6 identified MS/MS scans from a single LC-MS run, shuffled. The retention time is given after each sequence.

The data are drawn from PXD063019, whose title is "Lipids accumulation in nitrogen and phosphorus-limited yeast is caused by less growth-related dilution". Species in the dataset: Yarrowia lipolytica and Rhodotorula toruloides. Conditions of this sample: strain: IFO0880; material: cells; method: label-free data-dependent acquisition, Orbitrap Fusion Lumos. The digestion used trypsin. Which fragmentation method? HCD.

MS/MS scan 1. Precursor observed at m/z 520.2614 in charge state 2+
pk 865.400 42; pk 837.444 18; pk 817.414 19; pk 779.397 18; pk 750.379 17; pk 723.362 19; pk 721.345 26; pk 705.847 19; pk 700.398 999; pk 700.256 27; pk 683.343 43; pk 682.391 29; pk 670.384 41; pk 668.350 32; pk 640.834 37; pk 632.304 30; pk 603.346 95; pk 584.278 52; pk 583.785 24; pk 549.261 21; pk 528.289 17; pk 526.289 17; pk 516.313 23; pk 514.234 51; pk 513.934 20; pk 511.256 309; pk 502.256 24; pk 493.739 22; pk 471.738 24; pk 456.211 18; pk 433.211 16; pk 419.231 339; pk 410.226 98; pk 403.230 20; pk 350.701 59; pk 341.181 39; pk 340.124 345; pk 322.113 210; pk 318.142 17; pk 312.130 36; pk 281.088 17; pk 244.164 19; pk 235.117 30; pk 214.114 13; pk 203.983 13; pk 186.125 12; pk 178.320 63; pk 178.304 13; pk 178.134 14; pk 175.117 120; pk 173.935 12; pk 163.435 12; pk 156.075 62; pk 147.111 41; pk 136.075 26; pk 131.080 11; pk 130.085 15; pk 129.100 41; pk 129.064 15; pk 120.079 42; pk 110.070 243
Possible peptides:
* SDHPSILDR: 0.99
Assigned peaks:
pk 865.400 42 [b8]; pk 837.444 18 [y7]; pk 817.414 19 [none]; pk 779.397 18 [none]; pk 750.379 17 [b7]; pk 723.362 19 [none]; pk 721.345 26 [none]; pk 705.847 19 [none]; pk 700.398 999 [y6]; pk 700.256 27 [none]; pk 683.343 43 [none]; pk 682.391 29 [y6-H2O]; pk 670.384 41 [none]; pk 668.350 32 [none]; pk 640.834 37 [none]; pk 632.304 30 [none]; pk 603.346 95 [y5]; pk 584.278 52 [none]; pk 583.785 24 [none]; pk 549.261 21 [none]; pk 528.289 17 [none]; pk 526.289 17 [int PSILD]; pk 516.313 23 [y4]; pk 514.234 51 [none]; pk 513.934 20 [none]; pk 511.256 309 [prec-H2O²⁺]; pk 502.256 24 [none]; pk 493.739 22 [none]; pk 471.738 24 [none]; pk 456.211 18 [none]; pk 433.211 16 [b8²⁺]; pk 419.231 339 [y7²⁺]; pk 410.226 98 [y7-H2O²⁺]; pk 403.230 20 [y3]; pk 350.701 59 [y6²⁺]; pk 341.181 39 [none]; pk 340.124 345 [b3]; pk 322.113 210 [b3-H2O]; pk 318.142 17 [none]; pk 312.130 36 [a3]; pk 281.088 17 [none]; pk 244.164 19 [none]; pk 235.117 30 [int HP]; pk 214.114 13 [none]; pk 203.983 13 [none]; pk 186.125 12 [none]; pk 178.320 63 [none]; pk 178.304 13 [none]; pk 178.134 14 [none]; pk 175.117 120 [y1]; pk 173.935 12 [none]; pk 163.435 12 [none]; pk 156.075 62 [none]; pk 147.111 41 [none]; pk 136.075 26 [none]; pk 131.080 11 [none]; pk 130.085 15 [none]; pk 129.100 41 [none]; pk 129.064 15 [none]; pk 120.079 42 [none]; pk 110.070 243 [immonium H]
Eluted at 29.4 min

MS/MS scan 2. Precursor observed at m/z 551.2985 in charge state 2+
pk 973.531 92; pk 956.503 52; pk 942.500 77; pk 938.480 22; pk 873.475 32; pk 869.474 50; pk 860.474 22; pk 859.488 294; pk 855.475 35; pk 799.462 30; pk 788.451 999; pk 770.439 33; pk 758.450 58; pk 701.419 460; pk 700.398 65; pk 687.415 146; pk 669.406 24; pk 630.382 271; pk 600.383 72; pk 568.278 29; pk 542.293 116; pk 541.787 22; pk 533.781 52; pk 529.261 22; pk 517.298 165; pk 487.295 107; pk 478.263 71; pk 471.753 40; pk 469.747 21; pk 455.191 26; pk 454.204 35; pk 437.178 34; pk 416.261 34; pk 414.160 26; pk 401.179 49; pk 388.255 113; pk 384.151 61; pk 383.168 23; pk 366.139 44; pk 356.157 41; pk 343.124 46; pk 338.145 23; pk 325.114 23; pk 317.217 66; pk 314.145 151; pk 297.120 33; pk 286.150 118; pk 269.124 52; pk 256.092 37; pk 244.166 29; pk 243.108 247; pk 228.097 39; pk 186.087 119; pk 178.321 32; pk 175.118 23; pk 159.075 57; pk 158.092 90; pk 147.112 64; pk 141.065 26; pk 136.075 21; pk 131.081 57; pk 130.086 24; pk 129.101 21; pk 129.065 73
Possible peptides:
* GANASAIEAGIK: 0.99
Assigned peaks:
pk 973.531 92 [y10]; pk 956.503 52 [y10-NH3]; pk 942.500 77 [none]; pk 938.480 22 [none]; pk 873.475 32 [none]; pk 869.474 50 [none]; pk 860.474 22 [none]; pk 859.488 294 [y9]; pk 855.475 35 [none]; pk 799.462 30 [none]; pk 788.451 999 [y8]; pk 770.439 33 [y8-H2O]; pk 758.450 58 [none]; pk 701.419 460 [y7]; pk 700.398 65 [none]; pk 687.415 146 [none]; pk 669.406 24 [none]; pk 630.382 271 [y6]; pk 600.383 72 [none]; pk 568.278 29 [b7-NH3]; pk 542.293 116 [prec-H2O²⁺]; pk 541.787 22 [none]; pk 533.781 52 [none]; pk 529.261 22 [none]; pk 517.298 165 [y5]; pk 487.295 107 [none]; pk 478.263 71 [y10-H2O²⁺]; pk 471.753 40 [none]; pk 469.747 21 [none]; pk 455.191 26 [b6-NH3]; pk 454.204 35 [b6-H2O]; pk 437.178 34 [none]; pk 416.261 34 [none]; pk 414.160 26 [none]; pk 401.179 49 [b5]; pk 388.255 113 [y4]; pk 384.151 61 [b5-NH3]; pk 383.168 23 [b5-H2O]; pk 366.139 44 [none]; pk 356.157 41 [none]; pk 343.124 46 [none]; pk 338.145 23 [none]; pk 325.114 23 [none]; pk 317.217 66 [y3]; pk 314.145 151 [b4]; pk 297.120 33 [b4-NH3]; pk 286.150 118 [a4]; pk 269.124 52 [none]; pk 256.092 37 [none]; pk 244.166 29 [none]; pk 243.108 247 [b3]; pk 228.097 39 [none]; pk 186.087 119 [int AN]; pk 178.321 32 [none]; pk 175.118 23 [none]; pk 159.075 57 [int AS]; pk 158.092 90 [int AN-CO]; pk 147.112 64 [y1]; pk 141.065 26 [int AS-H2O]; pk 136.075 21 [none]; pk 131.081 57 [int AS-CO]; pk 130.086 24 [y1-NH3]; pk 129.101 21 [y1-H2O]; pk 129.065 73 [b2]
Eluted at 36.5 min

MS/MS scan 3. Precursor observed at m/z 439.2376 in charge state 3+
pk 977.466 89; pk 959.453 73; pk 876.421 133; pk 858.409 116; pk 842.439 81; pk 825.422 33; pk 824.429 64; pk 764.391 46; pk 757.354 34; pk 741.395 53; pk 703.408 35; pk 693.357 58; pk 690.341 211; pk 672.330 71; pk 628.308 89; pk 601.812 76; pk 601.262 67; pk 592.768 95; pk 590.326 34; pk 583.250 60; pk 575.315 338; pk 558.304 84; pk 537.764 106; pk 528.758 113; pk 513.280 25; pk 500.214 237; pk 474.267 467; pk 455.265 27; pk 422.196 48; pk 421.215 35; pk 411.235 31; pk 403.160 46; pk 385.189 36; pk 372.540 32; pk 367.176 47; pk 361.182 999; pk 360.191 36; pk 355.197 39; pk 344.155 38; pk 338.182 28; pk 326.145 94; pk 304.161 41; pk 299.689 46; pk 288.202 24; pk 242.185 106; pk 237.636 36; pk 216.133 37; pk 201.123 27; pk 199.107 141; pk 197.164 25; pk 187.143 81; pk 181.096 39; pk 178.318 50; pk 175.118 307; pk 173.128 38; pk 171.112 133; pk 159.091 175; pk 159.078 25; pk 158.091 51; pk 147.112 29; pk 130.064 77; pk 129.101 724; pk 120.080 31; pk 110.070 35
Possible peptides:
* LKPTWDTLGER: 0.99
Assigned peaks:
pk 977.466 89 [y8]; pk 959.453 73 [y8-H2O]; pk 876.421 133 [y7]; pk 858.409 116 [y7-H2O]; pk 842.439 81 [b7]; pk 825.422 33 [b7-NH3]; pk 824.429 64 [b7-H2O]; pk 764.391 46 [none]; pk 757.354 34 [none]; pk 741.395 53 [b6]; pk 703.408 35 [none]; pk 693.357 58 [none]; pk 690.341 211 [y6]; pk 672.330 71 [y6-H2O]; pk 628.308 89 [none]; pk 601.812 76 [y10²⁺]; pk 601.262 67 [int PTWDT]; pk 592.768 95 [none]; pk 590.326 34 [none]; pk 583.250 60 [none]; pk 575.315 338 [y5]; pk 558.304 84 [none]; pk 537.764 106 [y9²⁺]; pk 528.758 113 [y9-H2O²⁺]; pk 513.280 25 [int KPTW]; pk 500.214 237 [int PTWD]; pk 474.267 467 [y4]; pk 455.265 27 [none]; pk 422.196 48 [none]; pk 421.215 35 [none]; pk 411.235 31 [none]; pk 403.160 46 [int TWD]; pk 385.189 36 [int PTW]; pk 372.540 32 [none]; pk 367.176 47 [int PTW-H2O]; pk 361.182 999 [y3]; pk 360.191 36 [none]; pk 355.197 39 [none]; pk 344.155 38 [y3-NH3]; pk 338.182 28 [none]; pk 326.145 94 [none]; pk 304.161 41 [y2]; pk 299.689 46 [none]; pk 288.202 24 [none]; pk 242.185 106 [b2]; pk 237.636 36 [y4²⁺]; pk 216.133 37 [none]; pk 201.123 27 [none]; pk 199.107 141 [int PT]; pk 197.164 25 [none]; pk 187.143 81 [none]; pk 181.096 39 [y3²⁺]; pk 178.318 50 [none]; pk 175.118 307 [y1]; pk 173.128 38 [none]; pk 171.112 133 [int LG]; pk 159.091 175 [immonium W]; pk 159.078 25 [none]; pk 158.091 51 [y1-NH3]; pk 147.112 29 [none]; pk 130.064 77 [none]; pk 129.101 724 [none]; pk 120.080 31 [none]; pk 110.070 35 [none]
Eluted at 46.2 min

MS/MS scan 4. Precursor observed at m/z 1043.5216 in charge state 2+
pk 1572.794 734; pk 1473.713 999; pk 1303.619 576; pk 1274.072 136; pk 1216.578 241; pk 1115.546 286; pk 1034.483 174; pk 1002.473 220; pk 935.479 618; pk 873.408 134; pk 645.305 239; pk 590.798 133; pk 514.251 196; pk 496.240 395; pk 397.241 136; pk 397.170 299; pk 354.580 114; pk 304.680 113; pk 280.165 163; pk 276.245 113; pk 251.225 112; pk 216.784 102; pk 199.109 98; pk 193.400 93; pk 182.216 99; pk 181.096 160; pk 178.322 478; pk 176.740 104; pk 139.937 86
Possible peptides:
* DTPTVVGLSTLEEVHETMK: 0.99
Assigned peaks:
pk 1572.794 734 [y14]; pk 1473.713 999 [y13]; pk 1303.619 576 [y11]; pk 1274.072 136 [none]; pk 1216.578 241 [y10]; pk 1115.546 286 [y9]; pk 1034.483 174 [none]; pk 1002.473 220 [y8]; pk 935.479 618 [y17²⁺]; pk 873.408 134 [y7]; pk 645.305 239 [y5]; pk 590.798 133 [none]; pk 514.251 196 [b5]; pk 496.240 395 [b5-H2O]; pk 397.241 136 [none]; pk 397.170 299 [b4-H2O]; pk 354.580 114 [none]; pk 304.680 113 [none]; pk 280.165 163 [none]; pk 276.245 113 [none]; pk 251.225 112 [none]; pk 216.784 102 [none]; pk 199.109 98 [int TP]; pk 193.400 93 [none]; pk 182.216 99 [none]; pk 181.096 160 [int TP-H2O]; pk 178.322 478 [none]; pk 176.740 104 [none]; pk 139.937 86 [none]
Eluted at 77.0 min

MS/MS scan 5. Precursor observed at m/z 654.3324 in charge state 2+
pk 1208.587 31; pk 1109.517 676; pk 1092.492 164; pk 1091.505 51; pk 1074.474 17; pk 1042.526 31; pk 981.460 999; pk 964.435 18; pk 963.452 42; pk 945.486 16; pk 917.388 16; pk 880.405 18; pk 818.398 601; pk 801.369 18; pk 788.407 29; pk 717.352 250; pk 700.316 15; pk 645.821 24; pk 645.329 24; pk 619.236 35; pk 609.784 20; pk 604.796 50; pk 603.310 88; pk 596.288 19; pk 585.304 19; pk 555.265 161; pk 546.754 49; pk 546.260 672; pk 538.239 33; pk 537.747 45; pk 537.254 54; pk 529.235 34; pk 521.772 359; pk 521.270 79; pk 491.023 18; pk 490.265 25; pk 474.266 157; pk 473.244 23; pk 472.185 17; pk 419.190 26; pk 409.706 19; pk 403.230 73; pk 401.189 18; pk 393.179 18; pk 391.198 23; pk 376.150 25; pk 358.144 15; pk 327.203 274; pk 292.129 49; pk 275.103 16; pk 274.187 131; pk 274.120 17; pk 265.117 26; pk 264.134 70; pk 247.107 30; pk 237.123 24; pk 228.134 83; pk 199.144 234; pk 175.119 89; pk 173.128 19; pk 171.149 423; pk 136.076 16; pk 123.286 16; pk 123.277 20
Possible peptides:
* VVQYTNEAEVR: 0.99
Assigned peaks:
pk 1208.587 31 [y10]; pk 1109.517 676 [y9]; pk 1092.492 164 [y9-NH3]; pk 1091.505 51 [y9-H2O]; pk 1074.474 17 [none]; pk 1042.526 31 [none]; pk 981.460 999 [y8]; pk 964.435 18 [y8-NH3]; pk 963.452 42 [y8-H2O]; pk 945.486 16 [none]; pk 917.388 16 [none]; pk 880.405 18 [none]; pk 818.398 601 [y7]; pk 801.369 18 [y7-NH3]; pk 788.407 29 [none]; pk 717.352 250 [y6]; pk 700.316 15 [none]; pk 645.821 24 [prec-NH3²⁺]; pk 645.329 24 [prec-H2O²⁺]; pk 619.236 35 [none]; pk 609.784 20 [none]; pk 604.796 50 [y10²⁺]; pk 603.310 88 [y5]; pk 596.288 19 [y10-NH3²⁺]; pk 585.304 19 [y5-H2O]; pk 555.265 161 [y9²⁺]; pk 546.754 49 [y9-NH3²⁺]; pk 546.260 672 [y9-H2O²⁺]; pk 538.239 33 [none]; pk 537.747 45 [none]; pk 537.254 54 [none]; pk 529.235 34 [none]; pk 521.772 359 [none]; pk 521.270 79 [none]; pk 491.023 18 [none]; pk 490.265 25 [b4]; pk 474.266 157 [y4]; pk 473.244 23 [none]; pk 472.185 17 [none]; pk 419.190 26 [none]; pk 409.706 19 [y7²⁺]; pk 403.230 73 [y3]; pk 401.189 18 [y7-NH3²⁺]; pk 393.179 18 [int QYT]; pk 391.198 23 [int VQY]; pk 376.150 25 [none]; pk 358.144 15 [none]; pk 327.203 274 [b3]; pk 292.129 49 [int QY]; pk 275.103 16 [none]; pk 274.187 131 [y2]; pk 274.120 17 [none]; pk 265.117 26 [int YT]; pk 264.134 70 [int QY-CO]; pk 247.107 30 [int YT-H2O]; pk 237.123 24 [int YT-CO]; pk 228.134 83 [int VQ]; pk 199.144 234 [b2]; pk 175.119 89 [y1]; pk 173.128 19 [none]; pk 171.149 423 [a2]; pk 136.076 16 [immonium Y]; pk 123.286 16 [none]; pk 123.277 20 [none]
Eluted at 30.5 min

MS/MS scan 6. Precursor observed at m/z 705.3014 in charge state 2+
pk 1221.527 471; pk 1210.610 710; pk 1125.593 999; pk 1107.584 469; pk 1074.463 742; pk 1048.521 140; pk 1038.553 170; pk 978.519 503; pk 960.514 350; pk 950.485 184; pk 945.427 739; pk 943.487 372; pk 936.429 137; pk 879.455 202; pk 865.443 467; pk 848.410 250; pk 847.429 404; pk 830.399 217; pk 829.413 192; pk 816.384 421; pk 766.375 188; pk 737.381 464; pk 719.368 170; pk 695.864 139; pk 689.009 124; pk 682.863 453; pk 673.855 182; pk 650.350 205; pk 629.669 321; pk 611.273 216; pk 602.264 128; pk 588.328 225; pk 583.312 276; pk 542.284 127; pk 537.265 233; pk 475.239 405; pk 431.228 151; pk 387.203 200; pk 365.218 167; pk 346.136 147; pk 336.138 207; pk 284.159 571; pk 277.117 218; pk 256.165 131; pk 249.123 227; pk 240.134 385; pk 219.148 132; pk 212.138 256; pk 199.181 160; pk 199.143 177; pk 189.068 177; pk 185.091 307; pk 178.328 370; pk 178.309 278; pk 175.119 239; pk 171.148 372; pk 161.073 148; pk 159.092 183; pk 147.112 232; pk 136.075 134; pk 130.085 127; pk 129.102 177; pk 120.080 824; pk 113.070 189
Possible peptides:
* GMFEEC[Nethylmaleimide]LGGWR: 0.99
Assigned peaks:
pk 1221.527 471 [y9]; pk 1210.610 710 [none]; pk 1125.593 999 [none]; pk 1107.584 469 [none]; pk 1074.463 742 [y8]; pk 1048.521 140 [none]; pk 1038.553 170 [none]; pk 978.519 503 [none]; pk 960.514 350 [none]; pk 950.485 184 [none]; pk 945.427 739 [y7]; pk 943.487 372 [none]; pk 936.429 137 [none]; pk 879.455 202 [none]; pk 865.443 467 [none]; pk 848.410 250 [none]; pk 847.429 404 [none]; pk 830.399 217 [none]; pk 829.413 192 [none]; pk 816.384 421 [y6]; pk 766.375 188 [none]; pk 737.381 464 [none]; pk 719.368 170 [none]; pk 695.864 139 [none]; pk 689.009 124 [none]; pk 682.863 453 [none]; pk 673.855 182 [none]; pk 650.350 205 [none]; pk 629.669 321 [none]; pk 611.273 216 [y9²⁺]; pk 602.264 128 [y9-H2O²⁺]; pk 588.328 225 [y5]; pk 583.312 276 [none]; pk 542.284 127 [none]; pk 537.265 233 [none]; pk 475.239 405 [y4]; pk 431.228 151 [none]; pk 387.203 200 [none]; pk 365.218 167 [none]; pk 346.136 147 [none]; pk 336.138 207 [b3]; pk 284.159 571 [none]; pk 277.117 218 [none]; pk 256.165 131 [none]; pk 249.123 227 [none]; pk 240.134 385 [none]; pk 219.148 132 [none]; pk 212.138 256 [none]; pk 199.181 160 [none]; pk 199.143 177 [none]; pk 189.068 177 [b2]; pk 185.091 307 [none]; pk 178.328 370 [none]; pk 178.309 278 [none]; pk 175.119 239 [y1]; pk 171.148 372 [none]; pk 161.073 148 [a2]; pk 159.092 183 [immonium W]; pk 147.112 232 [none]; pk 136.075 134 [none]; pk 130.085 127 [none]; pk 129.102 177 [none]; pk 120.080 824 [immonium F]; pk 113.070 189 [none]
Eluted at 80.5 min